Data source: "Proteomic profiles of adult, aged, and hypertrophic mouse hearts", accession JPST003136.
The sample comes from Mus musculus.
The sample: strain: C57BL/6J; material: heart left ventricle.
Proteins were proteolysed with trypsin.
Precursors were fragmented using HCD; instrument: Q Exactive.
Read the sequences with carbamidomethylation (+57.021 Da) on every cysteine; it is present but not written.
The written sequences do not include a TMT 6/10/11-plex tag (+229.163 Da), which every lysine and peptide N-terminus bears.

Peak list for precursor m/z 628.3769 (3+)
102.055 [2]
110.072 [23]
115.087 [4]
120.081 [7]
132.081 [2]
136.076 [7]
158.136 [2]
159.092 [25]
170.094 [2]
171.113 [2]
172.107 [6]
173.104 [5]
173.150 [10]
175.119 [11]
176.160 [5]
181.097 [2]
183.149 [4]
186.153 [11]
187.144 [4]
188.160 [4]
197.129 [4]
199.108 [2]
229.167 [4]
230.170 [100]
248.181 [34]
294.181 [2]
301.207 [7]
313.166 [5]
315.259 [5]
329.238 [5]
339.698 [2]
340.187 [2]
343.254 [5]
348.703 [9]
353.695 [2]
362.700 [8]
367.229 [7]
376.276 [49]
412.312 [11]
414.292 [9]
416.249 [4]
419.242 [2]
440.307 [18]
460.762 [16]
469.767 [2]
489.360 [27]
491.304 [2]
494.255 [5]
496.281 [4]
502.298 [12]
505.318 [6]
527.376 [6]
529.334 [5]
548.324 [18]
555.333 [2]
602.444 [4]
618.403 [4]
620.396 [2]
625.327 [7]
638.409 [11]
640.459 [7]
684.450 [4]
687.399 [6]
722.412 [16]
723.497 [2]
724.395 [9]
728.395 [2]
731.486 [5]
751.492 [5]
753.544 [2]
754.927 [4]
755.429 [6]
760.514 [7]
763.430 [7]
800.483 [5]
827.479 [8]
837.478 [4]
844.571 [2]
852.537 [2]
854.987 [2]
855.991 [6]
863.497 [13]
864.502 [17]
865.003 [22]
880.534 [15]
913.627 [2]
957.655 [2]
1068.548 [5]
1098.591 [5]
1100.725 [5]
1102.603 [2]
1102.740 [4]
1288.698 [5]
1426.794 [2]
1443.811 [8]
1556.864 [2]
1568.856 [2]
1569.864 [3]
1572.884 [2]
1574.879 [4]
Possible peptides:
1. PLPTIEWLRGDK - 99%
Modified residues: only the fixed ones
Theoretical neutral mass: 1882.1082 Da
Mass error: +0.3 ppm
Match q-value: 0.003
From protein: Titin (Ttn, A2ASS6)
Order not fixed by the main ion series: P1-L2, P3-T4, W7-R9
Peak labels:
E immonium	102.055
W immonium	159.092
tag ion	230.170
y1	376.276
a2	412.312
b2	440.307
y2	491.304
y6(2+)	502.298
y3	548.324
b4-H2O	620.396
b4	638.409
y4-NH3	687.399
y10(2+)	722.412
a5	723.497
b5	751.492
y5-NH3	800.483
a6	852.537
b6	880.534
y10-NH3	1426.794
y10	1443.811